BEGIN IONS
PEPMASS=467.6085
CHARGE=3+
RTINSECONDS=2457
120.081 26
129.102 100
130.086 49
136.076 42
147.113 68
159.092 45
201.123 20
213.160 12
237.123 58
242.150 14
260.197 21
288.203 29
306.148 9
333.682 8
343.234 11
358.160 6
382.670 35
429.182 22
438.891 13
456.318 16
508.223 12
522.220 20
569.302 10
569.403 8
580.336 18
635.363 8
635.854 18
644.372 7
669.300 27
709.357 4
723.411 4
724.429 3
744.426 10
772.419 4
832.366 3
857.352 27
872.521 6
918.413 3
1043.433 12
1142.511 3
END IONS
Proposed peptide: IQSSLKDLQLQK - 98%
Mods: none
Chemical formula: C61H109N17O20
Theoretical neutral mass: 1399.8035 Da
Error: +0.1 ppm
Matched intensity: 37%
Backbone bonds with an ion: 6 of 11
Protein: Desmoplakin (Dsp, E9Q557)
Location: 1571-1582
Taxon: Mus musculus
Precursor neutral mass: 1399.804 Da
Residues the ladder does not order: S3-L5, L8-Q11
Annotated peaks:
147.113	y1
744.426	y6
872.521	y7
580.336	y10++
644.372	y11++
242.150	b2
772.419	b7
129.102	y1-H2O
130.086	y1-NH3
635.363	y11-H2O++
635.854	y11-NH3++

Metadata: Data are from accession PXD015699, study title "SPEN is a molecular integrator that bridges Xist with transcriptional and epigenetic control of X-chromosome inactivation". Source organism: Mus musculus. Experimental condition: material: nuclear extract; extract: GFP-trap immunoprecipitate. Digestion enzyme: trypsin. Acquisition: HCD on Q Exactive HF-X.